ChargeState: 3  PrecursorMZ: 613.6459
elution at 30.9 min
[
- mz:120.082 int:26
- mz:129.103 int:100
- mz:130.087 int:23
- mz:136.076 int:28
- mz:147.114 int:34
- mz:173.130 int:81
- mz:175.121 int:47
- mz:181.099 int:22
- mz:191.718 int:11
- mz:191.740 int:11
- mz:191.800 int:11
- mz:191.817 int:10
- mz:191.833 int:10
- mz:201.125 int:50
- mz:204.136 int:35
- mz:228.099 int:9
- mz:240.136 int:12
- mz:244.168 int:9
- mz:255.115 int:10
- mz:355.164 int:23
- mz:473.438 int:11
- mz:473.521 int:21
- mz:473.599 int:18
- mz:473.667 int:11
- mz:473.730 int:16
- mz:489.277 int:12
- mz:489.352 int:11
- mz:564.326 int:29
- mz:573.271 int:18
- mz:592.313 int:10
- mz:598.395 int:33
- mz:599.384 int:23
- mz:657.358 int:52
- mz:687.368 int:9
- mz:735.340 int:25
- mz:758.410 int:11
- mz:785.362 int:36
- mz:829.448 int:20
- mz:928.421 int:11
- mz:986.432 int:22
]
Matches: {"M[Oxidation]PFTEKIM[Oxidation]ATPEQVGK": 0.90}
Monoisotopic mass: 1837.8954 Da
Precursor error: +11.1 ppm
Backbone bonds with an ion: 5 of 15
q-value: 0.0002
Source protein: X-ray repair cross-complementing protein 6 (XRCC6, P12956)
Taxon: Homo sapiens
Observed mass: 1837.916 Da
Residues the ladder does not order: M1-M8, P11-V14
Peak assignments: imm(F) 120.082, y1-H2O 129.103, y1-NH3 130.087, y1 147.114, b2-CH4SO 181.099, y2 204.136, int(PEQ) 355.164, precursor-CH4SO³⁺ 592.313, y6 657.358, y7 758.410, y8 829.448

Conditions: This sample is of Homo sapiens origin. Streptavidin then S-protein bead tandem affinity purification from HEK293T lysates; SDS-PAGE, in-gel trypsin digestion; nanoLC (Reprosil C18, 75-min gradient) on Q Exactive Plus, data-dependent MS/MS. The sample: strain: HEK293T; material: cells; treatment: untreated; extract: tandem affinity purification (streptavidin and S-protein beads). Proteins were cut into peptides with trypsin. Tandem mass spectra were obtained by HCD.